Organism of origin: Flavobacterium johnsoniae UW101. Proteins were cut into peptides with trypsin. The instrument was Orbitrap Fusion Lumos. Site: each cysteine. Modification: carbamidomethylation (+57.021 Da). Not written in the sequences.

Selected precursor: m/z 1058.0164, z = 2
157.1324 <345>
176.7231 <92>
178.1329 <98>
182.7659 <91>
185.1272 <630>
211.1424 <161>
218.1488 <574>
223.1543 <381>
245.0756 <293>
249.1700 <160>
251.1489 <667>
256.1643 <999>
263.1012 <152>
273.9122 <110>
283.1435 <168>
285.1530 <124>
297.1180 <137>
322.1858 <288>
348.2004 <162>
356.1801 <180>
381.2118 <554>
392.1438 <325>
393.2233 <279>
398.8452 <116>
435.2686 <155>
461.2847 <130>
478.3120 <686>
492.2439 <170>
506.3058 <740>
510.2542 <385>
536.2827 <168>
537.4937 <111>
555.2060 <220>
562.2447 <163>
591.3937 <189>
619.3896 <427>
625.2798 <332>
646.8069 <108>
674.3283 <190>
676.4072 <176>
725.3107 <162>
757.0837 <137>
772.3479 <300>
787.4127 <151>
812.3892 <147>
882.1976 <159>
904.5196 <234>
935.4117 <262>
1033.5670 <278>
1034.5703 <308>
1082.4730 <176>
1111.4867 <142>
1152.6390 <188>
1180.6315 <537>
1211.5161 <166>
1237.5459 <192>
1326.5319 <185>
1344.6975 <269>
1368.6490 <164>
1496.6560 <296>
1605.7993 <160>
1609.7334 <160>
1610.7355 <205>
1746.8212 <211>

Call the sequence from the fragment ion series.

A precursor at m/z 1058.0164 with charge 2+ means a neutral mass of 2114.018 Da.

y series, C-terminal end first, starting from the mass of water plus a proton (19.018):
y2 218.1488: +199.1310 = a gap that could be A + K
y3 381.2118: +163.0630 = Y
y4 510.2542: +129.0424 = E
y5 625.2798: +115.0256 = D
y6 772.3479: +147.0681 = F
y7 935.4117: +163.0638 = Y
y8 1082.4730: +147.0613 = F
y9 1211.5161: +129.0431 = E
y10 1326.5319: +115.0158 = D
y12 1496.6560: +170.1241 = a gap that could be A + V, or G + L/I
y13 1609.7334: +113.0774 = L/I
From the final y ion to the whole peptide (MH+): 505.29 = a stretch that the mass alone does not identify

Take a proton (1.007) as the start and read the b series from the N-terminus:
b2 185.1272: +184.1199 = a gap that could be A + L/I
b3 256.1643: +71.0371 = A
b5 506.3058: +250.1415 = a gap that could be H + L/I
b6 619.3896: +113.0838 = L/I
b7 676.4072: +57.0176 = G
b9 904.5196: +228.1124 = a gap that could be D + L/I, or E + V, or M + P
b10 1033.5670: +129.0474 = E
b11 1180.6315: +147.0645 = F
b 1605.7993: +425.1678 = a stretch that the mass alone does not identify

Between the cleavages of b 676.4072 and y 1326.5319, by the precursor mass: 113.09 = L/I

Partial sequence: [184.1199]A[250.1415]LGLDEFYFDEY[199.1310]. Each L may be isoleucine.

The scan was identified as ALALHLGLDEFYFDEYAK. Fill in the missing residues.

AL weighs 184.121, for the gap of 184.1199.
LH weighs 250.143, for the gap of 250.1415.
AK weighs 199.132, for the gap of 199.1310.
Its calculated mass is 2114.036 Da, and the precursor gives 2114.018.

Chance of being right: 0.99
Matched peaks: {"a2": 157.13, "b2": 185.13, "y2": 218.15, "int LH-CO": 223.15, "int DE": 245.08, "int LH": 251.15, "b3": 256.16, "int FD": 263.10, "int ALH": 322.19, "y3": 381.21, "int DEF": 392.14, "int LALH": 435.27, "a5": 478.31, "y4-H2O": 492.24, "b5": 506.31, "y4": 510.25, "int DEFY": 555.21, "a6": 591.39, "b6": 619.39, "y5": 625.28, "b7": 676.41, "y6": 772.35, "b9": 904.52, "y7": 935.41, "b10": 1033.57, "b10 13C": 1034.57, "y8": 1082.47, "a11": 1152.64, "b11": 1180.63, "y9": 1211.52, "y10": 1326.53, "y12": 1496.66, "b14": 1605.80, "y13": 1609.73, "y13 13C": 1610.74}